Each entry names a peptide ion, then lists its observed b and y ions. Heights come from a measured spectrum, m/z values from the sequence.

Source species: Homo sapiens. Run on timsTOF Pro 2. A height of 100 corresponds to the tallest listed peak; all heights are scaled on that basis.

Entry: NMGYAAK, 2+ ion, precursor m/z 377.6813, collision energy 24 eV
218.150|56.7 <y2>
289.187|25.6 <y3>
452.250|30.7 <y4>
466.175|4.3 <b4>
509.272|100.0 <y5>
640.312|38.2 <y6>

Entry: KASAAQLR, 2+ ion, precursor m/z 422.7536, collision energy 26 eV
200.139|10.2 <b2>
288.203|16.4 <y2>
358.208|24.2 <b4>
429.246|15.2 <b5>
487.299|12.2 <y4>
558.336|40.6 <y5>
645.368|100.0 <y6>
670.388|12.2 <b7>
716.405|46.9 <y7>

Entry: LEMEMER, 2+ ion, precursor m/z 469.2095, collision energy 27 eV
243.134|42.0 <b2>
435.202|17.3 <y3>
564.245|26.9 <y4>
695.285|100.0 <y5>
824.328|13.9 <y6>

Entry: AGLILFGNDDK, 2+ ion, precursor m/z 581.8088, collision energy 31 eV
242.150|9.5 <b3>
262.140|6.2 <y2>
355.234|8.1 <b4>
377.167|7.2 <y3>
468.318|7.1 <b5>
491.210|8.4 <y4>
548.231|38.0 <y5>
615.386|6.0 <b6>
695.299|68.4 <y6>
808.384|100.0 <y7>
901.478|6.4 <b9>
921.468|20.6 <y8>
1034.552|1.4 <y9>
1091.573|2.0 <y10>

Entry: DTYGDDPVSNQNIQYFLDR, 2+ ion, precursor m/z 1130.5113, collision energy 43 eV
290.146|67.4 <y2>
550.298|54.6 <y4>
552.194|62.8 <b5>
667.221|58.2 <b6>
713.362|100.0 <y5>
764.273|60.4 <b7>
841.420|12.8 <y6>
863.342|64.0 <b8>
950.374|15.1 <b9>
1310.649|30.2 <y10>
1397.681|65.1 <y11>

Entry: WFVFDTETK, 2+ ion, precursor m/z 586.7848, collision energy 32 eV
334.155|29.8 <b2>
377.203|9.2 <y3>
433.223|12.6 <b3>
478.251|22.7 <y4>
593.278|33.6 <y5>
695.319|16.0 <b5>
740.346|93.3 <y6>
839.415|100.0 <y7>
986.483|38.2 <y8>
1026.457|11.8 <b8>

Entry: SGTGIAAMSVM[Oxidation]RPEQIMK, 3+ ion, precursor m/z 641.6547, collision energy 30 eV
303.130|24.2 <b4>
416.214|16.8 <b5>
487.251|13.5 <b6>
519.296|12.6 <y4>
524.768|11.9 <y8²⁺>
558.288|11.7 <b7>
574.302|6.1 <y9²⁺>
617.818|17.5 <y10²⁺>
683.338|21.1 <y11²⁺>
689.329|11.7 <b8>
702.834|15.0 <b14²⁺>
718.857|48.4 <y12²⁺>
745.391|2.5 <y6>
754.375|100.0 <y13²⁺>
810.917|23.1 <y14²⁺>
839.428|33.0 <y15²⁺>
888.926|9.0 <b17²⁺>
889.952|15.0 <y16²⁺>
918.462|9.4 <y17²⁺>
1048.528|7.4 <y8>
1178.566|8.3 <b12>
1234.628|9.4 <y10>

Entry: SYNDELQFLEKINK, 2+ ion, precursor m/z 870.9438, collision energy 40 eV
261.156|53.4 <y2>
365.146|19.8 <b3>
480.173|51.1 <b4>
502.335|40.5 <y4>
609.215|51.9 <b5>
631.377|24.4 <y5>
722.299|24.4 <b6>
744.461|26.7 <y6>
850.358|61.8 <b7>
891.530|44.3 <y7>
997.426|32.8 <b8>
1019.588|100.0 <y8>
1110.510|46.6 <b9>
1132.672|42.0 <y9>
1239.553|45.0 <b10>
1261.715|43.5 <y10>
1376.742|7.6 <y11>
1490.785|26.7 <y12>

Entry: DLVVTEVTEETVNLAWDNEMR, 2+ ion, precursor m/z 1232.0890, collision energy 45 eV
549.245|65.7 <y4>
657.345|100.0 <b6>
664.272|80.6 <y5>
850.351|16.4 <y6>
857.461|14.9 <b8>
921.388|70.2 <y7>
1034.472|41.8 <y8>
1148.515|82.1 <y9>

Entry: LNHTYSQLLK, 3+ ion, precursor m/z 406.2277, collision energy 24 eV
260.197|76.3 <y2>
365.193|73.7 <b3>
373.281|44.9 <y3>
466.241|49.1 <b4>
495.274|100.0 <y8²⁺>
501.340|66.1 <y4>
535.785|48.3 <b9²⁺>
552.296|47.5 <y9²⁺>
588.372|59.3 <y5>
629.304|36.5 <b5>
716.336|27.1 <b6>
751.435|46.6 <y6>
844.395|44.9 <b7>
852.483|63.6 <y7>
957.479|36.5 <b8>